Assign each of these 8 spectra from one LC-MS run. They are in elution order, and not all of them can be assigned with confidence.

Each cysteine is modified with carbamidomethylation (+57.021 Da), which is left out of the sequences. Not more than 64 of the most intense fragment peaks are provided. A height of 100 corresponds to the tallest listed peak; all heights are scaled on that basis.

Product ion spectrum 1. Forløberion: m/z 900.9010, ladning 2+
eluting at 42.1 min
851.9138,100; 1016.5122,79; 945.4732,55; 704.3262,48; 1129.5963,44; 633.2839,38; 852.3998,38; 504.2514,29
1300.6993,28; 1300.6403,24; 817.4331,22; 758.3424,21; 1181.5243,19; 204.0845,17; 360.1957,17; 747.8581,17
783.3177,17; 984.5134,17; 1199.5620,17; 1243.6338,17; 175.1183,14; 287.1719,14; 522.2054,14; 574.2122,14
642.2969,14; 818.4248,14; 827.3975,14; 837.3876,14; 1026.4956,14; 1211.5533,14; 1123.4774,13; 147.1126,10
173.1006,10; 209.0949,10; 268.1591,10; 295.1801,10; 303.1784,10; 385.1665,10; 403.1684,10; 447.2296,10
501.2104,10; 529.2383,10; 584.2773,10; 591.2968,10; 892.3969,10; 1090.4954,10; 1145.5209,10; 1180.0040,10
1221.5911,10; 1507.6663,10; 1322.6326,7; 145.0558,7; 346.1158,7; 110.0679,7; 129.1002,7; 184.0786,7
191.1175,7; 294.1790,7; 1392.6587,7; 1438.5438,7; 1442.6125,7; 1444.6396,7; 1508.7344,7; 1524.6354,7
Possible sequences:
* S(ph)VSM(ox)GNLAQLAEGSGGAR | 0.65
* SVS(ph)M(ox)GNLAQLAEGSGGAR | 0.35
Positional isomers that this scan does not fully resolve.
Measured neutral mass: 1799.787 Da
Matched peaks (first sequence):
| m/z | ion |
|---|---|
| 175.1183 | y1 |
| 303.1784 | y3 |
| 360.1957 | y4 |
| 403.1684 | b4-H3PO4 |
| 447.2296 | y5 |
| 504.2514 | y6 |
| 633.2839 | y7 |
| 704.3262 | y8 |
| 758.3424 | b8-H3PO4 |
| 851.9138 | p-H3PO4++ |
| 892.3969 | p-NH3++ |
| 945.4732 | y10 |
| 1016.5122 | y11 |
| 1129.5963 | y12 |
| 1199.5620 | b12-H3PO4 |
| 1243.6338 | y13 |
| 1300.6403 | y14 |

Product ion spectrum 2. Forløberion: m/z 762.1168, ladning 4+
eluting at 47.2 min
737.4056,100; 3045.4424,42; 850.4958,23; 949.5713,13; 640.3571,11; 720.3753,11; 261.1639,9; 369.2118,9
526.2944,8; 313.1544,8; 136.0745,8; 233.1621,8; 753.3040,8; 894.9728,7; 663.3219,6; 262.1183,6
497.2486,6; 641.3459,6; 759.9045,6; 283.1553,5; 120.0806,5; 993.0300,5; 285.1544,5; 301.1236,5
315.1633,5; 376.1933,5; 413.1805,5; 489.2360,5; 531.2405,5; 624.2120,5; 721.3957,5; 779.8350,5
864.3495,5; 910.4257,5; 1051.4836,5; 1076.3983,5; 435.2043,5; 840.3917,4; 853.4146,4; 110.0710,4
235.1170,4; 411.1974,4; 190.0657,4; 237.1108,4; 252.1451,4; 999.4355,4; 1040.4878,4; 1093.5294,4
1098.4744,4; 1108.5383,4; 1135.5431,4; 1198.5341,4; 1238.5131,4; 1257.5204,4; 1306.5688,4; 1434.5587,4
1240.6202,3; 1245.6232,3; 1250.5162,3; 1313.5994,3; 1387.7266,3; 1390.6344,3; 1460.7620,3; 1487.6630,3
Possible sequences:
* IFNNSSGSSS(ph)PVDGRPADEVVLPNTLHR | 0.50
* IFNNSSGS(ph)SSPVDGRPADEVVLPNTLHR | 0.10
* IFNNSSGSS(ph)SPVDGRPADEVVLPNTLHR | 0.10
* IFNNS(ph)SGSSSPVDGRPADEVVLPNTLHR | 0.10
Positional isomers that this scan does not fully resolve.
Measured neutral mass: 3044.438 Da
Matched peaks (first sequence):
| m/z | ion |
|---|---|
| 110.0710 | imm. H |
| 120.0806 | imm. F |
| 233.1621 | a2 |
| 261.1639 | b2 |
| 262.1183 | int. FN |
| 313.1544 | int. PNT |
| 369.2118 | y6++ |
| 489.2360 | b4 |
| 640.3571 | y5 |
| 663.3219 | b6 |
| 720.3753 | y6-NH3 |
| 737.4056 | y6 |
| 850.4958 | y7 |
| 894.9728 | y16++ |
| 949.5713 | y8 |
| 993.0300 | y18++ |
| 1098.4744 | b21++ |
| 1257.5204 | b12 |
| 1460.7620 | y13 |
| 1487.6630 | b15-H3PO4 |
| 3045.4424 | p |

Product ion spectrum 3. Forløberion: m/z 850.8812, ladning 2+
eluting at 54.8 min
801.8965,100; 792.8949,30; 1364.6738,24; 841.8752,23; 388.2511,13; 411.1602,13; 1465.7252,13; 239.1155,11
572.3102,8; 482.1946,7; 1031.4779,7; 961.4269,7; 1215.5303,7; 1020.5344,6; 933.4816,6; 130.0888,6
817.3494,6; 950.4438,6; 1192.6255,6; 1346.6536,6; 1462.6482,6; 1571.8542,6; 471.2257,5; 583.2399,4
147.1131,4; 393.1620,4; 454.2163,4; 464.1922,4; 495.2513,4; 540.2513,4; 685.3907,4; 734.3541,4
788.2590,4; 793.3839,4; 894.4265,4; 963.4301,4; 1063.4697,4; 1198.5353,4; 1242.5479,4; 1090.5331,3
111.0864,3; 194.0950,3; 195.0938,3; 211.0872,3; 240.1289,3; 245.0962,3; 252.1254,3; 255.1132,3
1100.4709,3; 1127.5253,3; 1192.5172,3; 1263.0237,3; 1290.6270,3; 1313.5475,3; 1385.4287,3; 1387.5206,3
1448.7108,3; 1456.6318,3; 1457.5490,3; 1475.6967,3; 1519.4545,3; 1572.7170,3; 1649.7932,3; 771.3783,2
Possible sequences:
* HTGDATSFTIS(ph)DLGAK | 0.95
Theoretical neutral mass: 1699.7454 Da; Measured neutral mass: 1699.748 Da
Matched peaks:
| m/z | ion |
|---|---|
| 130.0888 | y1-NH3 |
| 147.1131 | y1 |
| 239.1155 | b2 |
| 388.2511 | y4 |
| 411.1602 | b4 |
| 464.1922 | b5-H2O |
| 482.1946 | b5 |
| 572.3102 | y6-H3PO4 |
| 583.2399 | b6 |
| 685.3907 | y7-H3PO4 |
| 801.8965 | p-H3PO4++ |
| 817.3494 | b8 |
| 841.8752 | p-H2O++ |
| 1020.5344 | y10-H3PO4 |
| 1031.4779 | b10 |
| 1192.6255 | y12-H3PO4 |
| 1215.5303 | b12-H3PO4 |
| 1364.6738 | y14-H3PO4 |
| 1462.6482 | y14 |
| 1465.7252 | y15-H3PO4 |

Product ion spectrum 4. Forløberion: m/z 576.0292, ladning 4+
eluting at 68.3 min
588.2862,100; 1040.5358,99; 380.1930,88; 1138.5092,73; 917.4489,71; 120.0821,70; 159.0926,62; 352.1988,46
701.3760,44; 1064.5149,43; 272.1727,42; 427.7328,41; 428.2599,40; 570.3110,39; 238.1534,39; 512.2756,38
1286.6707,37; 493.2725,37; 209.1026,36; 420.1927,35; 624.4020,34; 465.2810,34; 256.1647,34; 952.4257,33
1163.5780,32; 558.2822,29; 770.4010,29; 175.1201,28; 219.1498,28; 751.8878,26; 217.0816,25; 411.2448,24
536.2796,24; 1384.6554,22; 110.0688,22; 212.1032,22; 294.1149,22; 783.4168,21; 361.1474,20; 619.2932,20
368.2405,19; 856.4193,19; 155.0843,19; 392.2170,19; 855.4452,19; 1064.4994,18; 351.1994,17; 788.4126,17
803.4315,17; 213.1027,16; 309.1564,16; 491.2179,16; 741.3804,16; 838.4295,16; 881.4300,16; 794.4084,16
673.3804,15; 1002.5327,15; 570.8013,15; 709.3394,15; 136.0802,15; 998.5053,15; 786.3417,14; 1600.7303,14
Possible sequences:
* AHPGGPALSEFVWAT(ph)GNTPRR | 0.50
* AHPGGPALSEFVWATGNT(ph)PRR | 0.50
Positional isomers that this scan does not fully resolve.
Measured neutral mass: 2300.088 Da
Matched peaks (first sequence):
| m/z | ion |
|---|---|
| 110.0688 | imm. H |
| 120.0821 | imm. F |
| 159.0926 | imm. W |
| 175.1201 | y1 |
| 209.1026 | b2 |
| 212.1032 | int. PGG |
| 217.0816 | int. SE |
| 309.1564 | int. PGGP |
| 380.1930 | int. PGGPA |
| 392.2170 | y7-H3PO4++ |
| 411.2448 | y3-NH3 |
| 420.1927 | b5 |
| 427.7328 | y8-H3PO4++ |
| 493.2725 | int. PGGPAL |
| 570.3110 | y10-H3PO4++ |
| 588.2862 | b7 |
| 619.2932 | y10++ |
| 673.3804 | a8 |
| 701.3760 | b8 |
| 751.8878 | y13-H3PO4++ |
| 770.4010 | b9-H2O |
| 783.4168 | y7-H3PO4 |
| 788.4126 | b9 |
| 917.4489 | b10 |
| 952.4257 | y8 |
| 1040.5358 | y9-H3PO4 |
| 1064.5149 | b11 |
| 1138.5092 | y9 |
| 1163.5780 | b12 |
| 1286.6707 | y11-H3PO4 |
| 1384.6554 | y11 |
| 1600.7303 | y13 |

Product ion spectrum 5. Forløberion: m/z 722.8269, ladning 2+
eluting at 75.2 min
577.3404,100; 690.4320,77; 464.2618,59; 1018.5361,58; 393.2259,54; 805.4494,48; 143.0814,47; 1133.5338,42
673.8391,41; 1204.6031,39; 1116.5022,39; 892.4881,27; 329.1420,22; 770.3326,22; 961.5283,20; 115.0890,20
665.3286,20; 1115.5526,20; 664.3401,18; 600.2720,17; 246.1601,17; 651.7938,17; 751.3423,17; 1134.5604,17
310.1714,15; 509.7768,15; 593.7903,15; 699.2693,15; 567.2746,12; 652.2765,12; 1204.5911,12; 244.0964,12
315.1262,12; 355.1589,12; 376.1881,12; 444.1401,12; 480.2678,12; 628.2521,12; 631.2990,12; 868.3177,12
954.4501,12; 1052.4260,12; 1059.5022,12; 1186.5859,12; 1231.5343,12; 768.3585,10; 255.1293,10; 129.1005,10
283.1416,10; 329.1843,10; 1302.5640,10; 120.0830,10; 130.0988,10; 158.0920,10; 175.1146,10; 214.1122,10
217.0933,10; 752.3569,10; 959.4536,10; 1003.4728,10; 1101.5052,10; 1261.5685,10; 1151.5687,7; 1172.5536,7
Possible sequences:
* AAADGS(ph)SDILAFAR | 0.98
Theoretical neutral mass: 1443.6395 Da; Measured neutral mass: 1443.639 Da
Matched peaks:
| m/z | ion |
|---|---|
| 120.0830 | imm. F |
| 143.0814 | b2 |
| 158.0920 | y1-NH3 |
| 246.1601 | y2 |
| 329.1420 | b4 |
| 393.2259 | y3 |
| 464.2618 | y4 |
| 509.7768 | y10-H3PO4++ |
| 567.2746 | y11-H3PO4++ |
| 577.3404 | y5 |
| 651.7938 | y12++ |
| 673.8391 | p-H3PO4++ |
| 690.4320 | y6 |
| 770.3326 | b9-H3PO4 |
| 805.4494 | y7 |
| 868.3177 | b9 |
| 892.4881 | y8 |
| 954.4501 | b11-H3PO4 |
| 961.5283 | y9-H3PO4 |
| 1018.5361 | y10-H3PO4 |
| 1052.4260 | b11 |
| 1059.5022 | y9 |
| 1101.5052 | b12-H3PO4 |
| 1116.5022 | y10 |
| 1172.5536 | b13-H3PO4 |
| 1204.5911 | y12-H3PO4 |
| 1231.5343 | y11 |
| 1302.5640 | y12 |

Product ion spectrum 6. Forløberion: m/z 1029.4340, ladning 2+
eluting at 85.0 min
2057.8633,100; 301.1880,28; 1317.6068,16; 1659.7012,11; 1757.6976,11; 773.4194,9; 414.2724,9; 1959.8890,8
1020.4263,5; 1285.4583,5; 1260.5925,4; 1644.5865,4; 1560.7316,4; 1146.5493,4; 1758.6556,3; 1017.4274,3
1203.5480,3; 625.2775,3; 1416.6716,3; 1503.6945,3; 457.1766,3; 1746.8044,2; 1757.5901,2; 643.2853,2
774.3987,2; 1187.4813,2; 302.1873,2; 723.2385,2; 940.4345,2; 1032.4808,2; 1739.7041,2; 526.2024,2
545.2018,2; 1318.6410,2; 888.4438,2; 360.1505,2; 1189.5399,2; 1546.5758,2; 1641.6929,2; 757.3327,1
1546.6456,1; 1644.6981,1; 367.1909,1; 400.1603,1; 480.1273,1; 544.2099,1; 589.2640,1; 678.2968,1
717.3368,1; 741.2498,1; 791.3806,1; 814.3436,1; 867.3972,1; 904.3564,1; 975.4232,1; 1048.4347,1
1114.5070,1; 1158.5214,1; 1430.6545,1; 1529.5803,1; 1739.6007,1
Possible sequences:
* S(ph)GSWGSVGGGGGGSDPFDIPGK | 0.90
* SGS(ph)WGSVGGGGGGSDPFDIPGK | 0.05
Positional isomers that this scan does not fully resolve.
Theoretical neutral mass: 2056.8528 Da; Measured neutral mass: 2056.853 Da
Matched peaks (first sequence):
| m/z | ion |
|---|---|
| 301.1880 | y3 |
| 400.1603 | b4-H3PO4 |
| 414.2724 | y4 |
| 457.1766 | b5-H3PO4 |
| 480.1273 | b4-H2O |
| 544.2099 | b6-H3PO4 |
| 643.2853 | b7-H3PO4 |
| 723.2385 | b7-H2O |
| 741.2498 | b7 |
| 757.3327 | b9-H3PO4 |
| 773.4194 | y7 |
| 814.3436 | b10-H3PO4 |
| 888.4438 | y8 |
| 1020.4263 | p-H2O++ |
| 1032.4808 | y10 |
| 1146.5493 | y12 |
| 1187.4813 | b15-H3PO4 |
| 1203.5480 | y13 |
| 1260.5925 | y14 |
| 1285.4583 | b15 |
| 1317.6068 | y15 |
| 1416.6716 | y16 |
| 1503.6945 | y17 |
| 1529.5803 | b17 |
| 1546.6456 | b18-H3PO4 |
| 1560.7316 | y18 |
| 1644.5865 | b18 |
| 1659.7012 | b19-H3PO4 |
| 1739.7041 | b19-H2O |
| 1746.8044 | y19 |
| 1757.6976 | b19 |
| 2057.8633 | p |

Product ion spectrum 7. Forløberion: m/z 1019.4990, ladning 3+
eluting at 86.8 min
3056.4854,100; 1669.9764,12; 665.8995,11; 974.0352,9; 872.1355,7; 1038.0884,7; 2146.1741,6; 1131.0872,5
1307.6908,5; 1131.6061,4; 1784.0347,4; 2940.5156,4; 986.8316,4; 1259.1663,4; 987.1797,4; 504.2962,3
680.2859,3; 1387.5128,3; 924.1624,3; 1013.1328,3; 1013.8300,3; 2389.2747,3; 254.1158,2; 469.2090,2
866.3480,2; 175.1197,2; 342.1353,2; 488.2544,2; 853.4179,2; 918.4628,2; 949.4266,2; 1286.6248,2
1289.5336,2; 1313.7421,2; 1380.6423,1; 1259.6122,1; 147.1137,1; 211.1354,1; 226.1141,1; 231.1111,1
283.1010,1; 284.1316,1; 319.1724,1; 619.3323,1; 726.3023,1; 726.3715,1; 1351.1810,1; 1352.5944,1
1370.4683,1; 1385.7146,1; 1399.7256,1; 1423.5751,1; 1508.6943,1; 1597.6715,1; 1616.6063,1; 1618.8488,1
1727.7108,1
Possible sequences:
* TSSS(ph)PQQDAQYNPIEPILGPRPSPLQR | 0.70
* TSS(ph)SPQQDAQYNPIEPILGPRPSPLQR | 0.20
Positional isomers that this scan does not fully resolve.
Measured neutral mass: 3055.475 Da
Matched peaks (first sequence):
| m/z | ion |
|---|---|
| 175.1197 | y1 |
| 488.2544 | int. YNPI |
| 504.2962 | y9++ |
| 665.8995 | y12++ |
| 974.0352 | y17++ |
| 986.8316 | p-H3PO4+++ |
| 1013.8300 | p-NH3+++ |
| 1038.0884 | y18++ |
| 1131.0872 | y20++ |
| 1259.1663 | y22++ |
| 1289.5336 | b12-H3PO4 |
| 1307.6908 | y23++ |
| 1370.4683 | b12-NH3 |
| 1385.7146 | y25-H3PO4++ |
| 1387.5128 | b12 |
| 1597.6715 | b14 |
| 1669.9764 | y15 |
| 1784.0347 | y16 |
| 2146.1741 | y19 |
| 2389.2747 | y21 |
| 3056.4854 | p |

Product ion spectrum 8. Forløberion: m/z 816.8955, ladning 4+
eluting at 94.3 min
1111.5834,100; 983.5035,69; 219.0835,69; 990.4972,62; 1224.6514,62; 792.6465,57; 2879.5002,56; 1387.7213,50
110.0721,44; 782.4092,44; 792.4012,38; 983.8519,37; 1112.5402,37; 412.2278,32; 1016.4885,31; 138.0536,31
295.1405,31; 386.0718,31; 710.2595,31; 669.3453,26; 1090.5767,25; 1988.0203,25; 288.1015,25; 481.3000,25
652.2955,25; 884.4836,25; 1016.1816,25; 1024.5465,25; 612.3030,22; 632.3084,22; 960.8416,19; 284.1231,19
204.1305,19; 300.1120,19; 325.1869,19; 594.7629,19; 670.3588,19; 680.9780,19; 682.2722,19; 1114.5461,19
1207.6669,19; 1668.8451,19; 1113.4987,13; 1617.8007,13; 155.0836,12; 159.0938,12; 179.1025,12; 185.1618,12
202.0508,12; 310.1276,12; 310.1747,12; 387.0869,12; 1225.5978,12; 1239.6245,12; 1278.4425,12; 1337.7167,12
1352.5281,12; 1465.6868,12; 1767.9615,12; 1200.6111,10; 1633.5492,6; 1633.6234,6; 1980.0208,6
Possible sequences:
* AM(ox)S(ph)PQVRPPAGPPDVGSHYLSELLQEHQK | 0.90
Theoretical neutral mass: 3263.5435 Da; Measured neutral mass: 3263.553 Da
Matched peaks:
| m/z | ion |
|---|---|
| 110.0721 | imm. H |
| 155.0836 | b2-CH4SO |
| 219.0835 | b2 |
| 288.1015 | b3-H3PO4 |
| 325.1869 | int. PQV |
| 386.0718 | b3 |
| 412.2278 | y3 |
| 594.7629 | b11++ |
| 652.2955 | y5-NH3 |
| 680.9780 | b19+++ |
| 710.2595 | b6 |
| 782.4092 | y6 |
| 792.4012 | p-H3PO4++++ |
| 792.6465 | p-H3PO4++++ iso1 |
| 990.4972 | y17++ |
| 1016.1816 | y27+++ |
| 1024.5465 | y8 |
| 1111.5834 | y9 |
| 1113.4987 | b10-H2O |
| 1224.6514 | y10 |
| 1387.7213 | y11 |
| 1668.8451 | y14 |
| 1980.0208 | y17 |
| 2879.5002 | y26 |

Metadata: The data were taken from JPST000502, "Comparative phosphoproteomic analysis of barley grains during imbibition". The study asks how after-ripening, which reduces grain dormancy, changes phosphosignaling in barley embryos during water imbibition. Freshly harvested and after-ripened half-grains were imbibed for 0, 1, 3 and 10 h, and the phosphoproteomes of the dissected embryos were compared. Experimental condition: organism: Hordeum vulgare; strain: Golden Promise; material: embryo; extract: phosphopeptide enrichment (HAMMOC, titania). Proteolysis was carried out with trypsin. The data come from TripleTOF 5600.